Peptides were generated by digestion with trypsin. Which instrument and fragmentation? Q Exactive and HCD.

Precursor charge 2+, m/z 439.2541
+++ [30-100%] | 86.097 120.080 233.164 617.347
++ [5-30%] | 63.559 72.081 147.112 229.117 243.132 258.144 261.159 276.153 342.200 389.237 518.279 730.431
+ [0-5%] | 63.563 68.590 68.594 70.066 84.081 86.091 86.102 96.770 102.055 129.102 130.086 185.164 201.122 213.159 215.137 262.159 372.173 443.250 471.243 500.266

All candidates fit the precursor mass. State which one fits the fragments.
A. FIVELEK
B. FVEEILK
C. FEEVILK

A, that is, FIVELEK. Number of matched b and y ions: 7 for A, 2 for B and 2 for C.

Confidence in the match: high, 99%
Peak identities: imm V (72.081), imm K-NH3 (84.081), imm L/I (86.097), imm E (102.055), imm F (120.080), y1-H2O+ (129.102), y1-NH3+ (130.086), y1+ (147.112), internal IV-CO (185.164), internal VE-CO (201.122), internal IV (213.159), internal EL-CO (215.137), internal VE (229.117), a2+ (233.164), internal EL (243.132), y2-H2O+ (258.144), b2+ (261.159), y2+ (276.153), internal IVE (342.200), internal ELE (372.173), y3+ (389.237), internal VELE (471.243), y4-H2O+ (500.266), y4+ (518.279), y5+ (617.347), y6+ (730.431)